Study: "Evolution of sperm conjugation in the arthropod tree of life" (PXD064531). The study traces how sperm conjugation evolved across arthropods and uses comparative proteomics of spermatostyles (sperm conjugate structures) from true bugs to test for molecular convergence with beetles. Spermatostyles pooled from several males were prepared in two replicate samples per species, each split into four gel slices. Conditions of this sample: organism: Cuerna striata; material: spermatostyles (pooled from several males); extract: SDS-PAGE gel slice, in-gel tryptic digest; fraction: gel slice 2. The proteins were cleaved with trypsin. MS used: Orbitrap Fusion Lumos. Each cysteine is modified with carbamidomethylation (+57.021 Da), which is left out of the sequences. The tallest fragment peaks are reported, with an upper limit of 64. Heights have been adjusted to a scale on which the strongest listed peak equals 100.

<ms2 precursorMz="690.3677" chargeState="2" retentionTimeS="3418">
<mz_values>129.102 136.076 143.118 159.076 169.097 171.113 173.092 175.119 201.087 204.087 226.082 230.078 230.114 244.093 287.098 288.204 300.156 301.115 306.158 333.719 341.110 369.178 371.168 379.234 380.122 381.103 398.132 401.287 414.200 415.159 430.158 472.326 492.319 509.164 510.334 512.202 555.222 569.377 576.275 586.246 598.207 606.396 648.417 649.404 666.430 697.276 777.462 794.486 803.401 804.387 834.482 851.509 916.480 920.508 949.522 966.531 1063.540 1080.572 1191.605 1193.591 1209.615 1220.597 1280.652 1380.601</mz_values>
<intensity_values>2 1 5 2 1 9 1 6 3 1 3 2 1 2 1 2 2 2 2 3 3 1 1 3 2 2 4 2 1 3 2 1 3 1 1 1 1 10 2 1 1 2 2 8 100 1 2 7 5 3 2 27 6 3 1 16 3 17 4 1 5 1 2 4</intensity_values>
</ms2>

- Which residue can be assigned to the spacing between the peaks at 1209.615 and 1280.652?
  They sit 71.037 apart, and that matches alanine (A) (residue mass 71.037).

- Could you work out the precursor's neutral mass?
  Neutral mass = 2 × (m/z − 1.00728) = 1378.721 Da.

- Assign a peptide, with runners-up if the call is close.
  VAENDGQPPALIR
ID confidence: 99%

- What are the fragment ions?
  [(143.118, "a(2)"), (169.097, "internal PA"), (171.113, "b(2)"), (173.092, "internal AE-CO"), (175.119, "y(1)"), (201.087, "internal AE"), (226.082, "internal EN-H2O"), (230.078, "internal ND"), (244.093, "internal EN"), (287.098, "internal NDG"), (288.204, "y(2)"), (300.156, "b(3)"), (301.115, "internal DGQ"), (333.719, "y(6)^2"), (379.234, "internal PPAL"), (401.287, "y(3)"), (414.200, "b(4)"), (415.159, "internal NDGQ"), (430.158, "internal AEND"), (472.326, "y(4)"), (492.319, "internal PPALI"), (512.202, "b(5)-NH3"), (569.377, "y(5)"), (586.246, "b(6)"), (649.404, "y(6)-NH3"), (666.430, "y(6)"), (697.276, "b(7)-NH3"), (777.462, "y(7)-NH3"), (794.486, "y(7)"), (834.482, "y(8)-NH3"), (851.509, "y(8)"), (949.522, "y(9)-NH3"), (966.531, "y(9)"), (1063.540, "y(10)-NH3"), (1080.572, "y(10)"), (1191.605, "y(11)-H2O"), (1209.615, "y(11)"), (1280.652, "y(12)")]

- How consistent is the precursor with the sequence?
  Calculation gives m/z 690.3675, hence an error of +0.3 ppm.

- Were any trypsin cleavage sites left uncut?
  Missed sites: 0.

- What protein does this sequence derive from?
  NADH dehydrogenase [ubiquinone] 1 beta subcomplex subunit 10 (g.16703, A0A1B6FQ70, Cuerna arida), residues 2 to 14.